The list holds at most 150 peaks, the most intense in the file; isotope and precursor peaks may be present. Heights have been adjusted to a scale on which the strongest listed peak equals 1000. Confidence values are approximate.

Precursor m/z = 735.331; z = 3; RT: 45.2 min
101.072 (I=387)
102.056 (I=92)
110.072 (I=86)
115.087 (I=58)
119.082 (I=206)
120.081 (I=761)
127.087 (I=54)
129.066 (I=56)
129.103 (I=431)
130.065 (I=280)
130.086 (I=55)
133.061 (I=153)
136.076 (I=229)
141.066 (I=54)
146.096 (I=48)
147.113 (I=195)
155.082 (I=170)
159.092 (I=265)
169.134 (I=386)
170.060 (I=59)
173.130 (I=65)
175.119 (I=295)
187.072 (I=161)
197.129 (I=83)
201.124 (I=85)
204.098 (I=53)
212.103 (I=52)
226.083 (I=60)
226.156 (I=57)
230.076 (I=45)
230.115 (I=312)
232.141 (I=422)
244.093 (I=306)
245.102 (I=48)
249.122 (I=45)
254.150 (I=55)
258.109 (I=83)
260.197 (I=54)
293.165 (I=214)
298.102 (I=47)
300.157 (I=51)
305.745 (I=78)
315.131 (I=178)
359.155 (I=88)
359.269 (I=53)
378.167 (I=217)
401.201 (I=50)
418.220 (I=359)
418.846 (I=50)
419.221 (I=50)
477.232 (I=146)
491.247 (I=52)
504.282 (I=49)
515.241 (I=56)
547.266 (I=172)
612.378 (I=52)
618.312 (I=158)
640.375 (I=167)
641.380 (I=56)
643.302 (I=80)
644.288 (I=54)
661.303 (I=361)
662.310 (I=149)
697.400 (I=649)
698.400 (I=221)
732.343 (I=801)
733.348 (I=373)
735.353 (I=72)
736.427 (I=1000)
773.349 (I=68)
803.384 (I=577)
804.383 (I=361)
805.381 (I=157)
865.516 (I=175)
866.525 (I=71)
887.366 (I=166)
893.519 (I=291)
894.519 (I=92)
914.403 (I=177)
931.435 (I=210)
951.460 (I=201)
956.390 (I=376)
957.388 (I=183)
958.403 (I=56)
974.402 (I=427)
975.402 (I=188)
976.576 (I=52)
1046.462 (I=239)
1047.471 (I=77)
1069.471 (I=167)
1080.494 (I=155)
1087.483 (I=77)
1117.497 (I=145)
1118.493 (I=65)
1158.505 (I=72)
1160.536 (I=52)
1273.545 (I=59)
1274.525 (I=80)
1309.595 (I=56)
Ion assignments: y1 +R 175.119, y2 +G 232.141, y3 +W 418.220, y4 +E 547.266, y5 +N 661.303, y6 +A 732.343, y7 +A 803.384, y8 +Q 931.435, y9 +D 1046.462, y10 +A 1117.497, b4 515.241, b6 +GA 643.302, b8 +ED 887.366, b9 +S 974.402, b10 +L 1087.483, b11 +A 1158.505, b12 +D 1273.545, y3-NH3 401.201, y5-NH3 644.288, y8-NH3 914.403, b4-H2O(2+) 249.122, b9-H2O 956.390, b10-H2O 1069.471, a1 146.096, a2 293.165, int. GA 129.066, int. SL-CO 173.130, int. AD 187.072, int. SL 201.124, int. DQ 244.093, int. GAE 258.109, int. LAD 300.157, int. ADQ 315.131, Imm-Q 101.072, Imm-E 102.056, Imm-H 110.072, Imm-F 120.081, Imm-W 159.092, y3 iso1 419.221, y5 iso1 662.310, y6 iso1 733.348, y7 iso1 804.383, y7 iso2 805.381, b9-H2O iso1 957.388, b9 iso1 975.402, y9 iso1 1047.471, y10 iso1 1118.493
Proposed sequence: [Delta:H(2)C(2)]-FFGHGAEDSLADQAANEWGR
Reliability: 0.65
Not ruled out: none of these (prob. 0.35)
Precursor neutral mass: 2202.971 Da

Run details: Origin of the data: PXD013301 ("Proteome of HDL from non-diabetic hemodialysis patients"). The material is from Homo sapiens. Experimental condition: material: HDL from plasma; clinical group: hemodialysis, non-diabetic. Protein digestion was performed with trypsin. Spectra were acquired on Q Exactive.